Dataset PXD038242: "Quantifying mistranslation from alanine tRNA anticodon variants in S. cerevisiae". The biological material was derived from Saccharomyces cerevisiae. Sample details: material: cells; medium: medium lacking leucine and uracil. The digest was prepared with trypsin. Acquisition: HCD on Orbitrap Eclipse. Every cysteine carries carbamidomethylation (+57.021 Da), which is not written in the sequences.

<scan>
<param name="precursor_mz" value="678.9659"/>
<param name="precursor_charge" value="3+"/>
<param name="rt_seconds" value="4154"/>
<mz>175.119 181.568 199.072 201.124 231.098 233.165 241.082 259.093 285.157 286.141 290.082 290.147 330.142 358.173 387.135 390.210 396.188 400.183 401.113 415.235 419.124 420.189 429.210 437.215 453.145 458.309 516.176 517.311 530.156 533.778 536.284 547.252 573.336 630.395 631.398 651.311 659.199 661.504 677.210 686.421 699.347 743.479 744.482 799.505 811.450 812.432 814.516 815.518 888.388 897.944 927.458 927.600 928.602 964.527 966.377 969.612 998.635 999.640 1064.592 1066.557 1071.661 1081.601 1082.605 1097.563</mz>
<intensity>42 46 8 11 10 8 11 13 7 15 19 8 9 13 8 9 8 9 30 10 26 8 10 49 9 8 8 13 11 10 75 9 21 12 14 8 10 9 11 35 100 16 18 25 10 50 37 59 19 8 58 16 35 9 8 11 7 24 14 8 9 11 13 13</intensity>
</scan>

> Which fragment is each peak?
175.12 → y_1 +R
290.15 → y_2 +D
437.22 → y_3 +F
536.28 → y_4 +V
699.35 → y_5 +Y
812.43 → y_6 +L
927.46 → y_7 +D
1097.56 → y_8 +K(+42.01)
259.09 → b_2 +EE
419.12 → b_3 +C
677.21 → b_5 +EE
420.19 → y_3-NH3
241.08 → b_2-H2O
401.11 → b_3-H2O
530.16 → b_4-H2O
659.20 → b_5-H2O
231.10 → a_2
285.16 → int. NK(+42.01)
286.14 → int. K(+42.01)D
290.08 → int. EC
400.18 → int. NK(+42.01)D
547.25 → int. FNK(+42.01)D

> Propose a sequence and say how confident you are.
EECEEFNK(+42.01)DLYVFDR
Match confidence: almost certain, 99%

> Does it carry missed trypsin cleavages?
Count: 0.

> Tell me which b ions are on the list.
b2, b3 and b5.